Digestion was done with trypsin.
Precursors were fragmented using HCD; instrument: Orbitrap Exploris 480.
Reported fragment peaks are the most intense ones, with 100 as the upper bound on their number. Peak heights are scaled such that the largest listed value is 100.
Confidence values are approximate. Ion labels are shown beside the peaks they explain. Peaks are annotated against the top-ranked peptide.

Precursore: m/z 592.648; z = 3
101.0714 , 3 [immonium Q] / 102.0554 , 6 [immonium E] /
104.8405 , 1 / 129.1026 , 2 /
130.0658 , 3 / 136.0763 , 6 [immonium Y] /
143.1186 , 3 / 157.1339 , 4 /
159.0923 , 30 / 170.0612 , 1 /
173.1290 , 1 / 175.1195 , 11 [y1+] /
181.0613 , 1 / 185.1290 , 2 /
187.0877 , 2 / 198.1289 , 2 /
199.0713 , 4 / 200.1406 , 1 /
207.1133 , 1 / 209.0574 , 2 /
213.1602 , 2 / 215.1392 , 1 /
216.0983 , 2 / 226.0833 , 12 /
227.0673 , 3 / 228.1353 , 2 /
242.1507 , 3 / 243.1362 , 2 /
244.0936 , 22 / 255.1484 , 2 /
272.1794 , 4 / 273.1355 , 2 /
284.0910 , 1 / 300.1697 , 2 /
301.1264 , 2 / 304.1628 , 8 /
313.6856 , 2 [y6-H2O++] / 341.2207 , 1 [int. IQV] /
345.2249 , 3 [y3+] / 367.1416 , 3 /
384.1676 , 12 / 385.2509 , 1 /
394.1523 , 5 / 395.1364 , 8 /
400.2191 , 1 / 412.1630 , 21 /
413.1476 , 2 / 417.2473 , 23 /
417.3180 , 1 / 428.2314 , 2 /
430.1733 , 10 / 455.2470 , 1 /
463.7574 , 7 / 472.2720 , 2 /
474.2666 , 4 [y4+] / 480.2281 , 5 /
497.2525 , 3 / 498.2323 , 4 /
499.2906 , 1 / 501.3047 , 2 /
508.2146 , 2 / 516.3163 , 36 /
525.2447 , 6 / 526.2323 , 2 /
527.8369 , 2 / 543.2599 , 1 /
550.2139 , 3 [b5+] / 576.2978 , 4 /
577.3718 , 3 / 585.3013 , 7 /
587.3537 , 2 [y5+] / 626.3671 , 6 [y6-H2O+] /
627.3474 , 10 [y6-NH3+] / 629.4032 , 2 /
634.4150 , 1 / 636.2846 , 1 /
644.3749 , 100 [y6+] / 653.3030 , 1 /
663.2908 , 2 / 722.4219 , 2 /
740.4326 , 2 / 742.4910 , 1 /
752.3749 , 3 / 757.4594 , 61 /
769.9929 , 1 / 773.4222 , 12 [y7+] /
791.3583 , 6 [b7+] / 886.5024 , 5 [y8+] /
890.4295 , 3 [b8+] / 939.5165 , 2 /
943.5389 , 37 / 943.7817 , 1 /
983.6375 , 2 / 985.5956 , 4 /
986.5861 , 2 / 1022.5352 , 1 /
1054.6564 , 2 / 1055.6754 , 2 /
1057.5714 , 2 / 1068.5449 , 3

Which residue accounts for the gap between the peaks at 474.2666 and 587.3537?
The gap is 113.0871, which matches leucine or isoleucine (L/I), residue mass 113.0841.

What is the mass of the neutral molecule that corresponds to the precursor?
By the relation M = (m/z − 1.00728) × 3, M is 1774.922 Da.

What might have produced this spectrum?
YGAEEIQVLEGLEAVR [0.99]

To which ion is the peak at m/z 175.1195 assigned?
The annotation at m/z 175.1195 is y1+, which stands for the last residue (R), charge 1+.

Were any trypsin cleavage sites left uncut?
None were missed.

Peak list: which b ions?
b5, b7 and b8.

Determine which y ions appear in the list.
y1, y3, y4, y5, y6, y7 and y8.